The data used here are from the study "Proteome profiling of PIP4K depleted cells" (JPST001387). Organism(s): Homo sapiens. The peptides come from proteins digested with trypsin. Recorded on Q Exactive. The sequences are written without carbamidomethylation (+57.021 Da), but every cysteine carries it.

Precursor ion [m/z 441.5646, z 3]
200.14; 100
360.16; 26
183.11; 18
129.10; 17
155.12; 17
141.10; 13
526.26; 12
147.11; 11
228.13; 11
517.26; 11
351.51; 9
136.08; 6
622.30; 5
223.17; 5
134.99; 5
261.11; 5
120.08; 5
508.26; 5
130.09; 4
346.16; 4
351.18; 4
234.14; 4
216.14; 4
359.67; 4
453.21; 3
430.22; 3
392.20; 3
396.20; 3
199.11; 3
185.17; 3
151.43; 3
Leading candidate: KAQANEQRYSK
How sure: probable, 90%
Chemical formula: C55H91N19O19
Precursor mass error: -1.4 ppm
Explained intensity: 51%
Precursor neutral mass: 1321.672 Da
Peak annotations: y1-H2O+ at 129.10, y1-NH3+ at 130.09, immonium Y at 136.08, y1+ at 147.11, b2-NH3+ at 183.11, y3++ at 199.11, b2+ at 200.14, y2-H2O+ at 216.14, y2+ at 234.14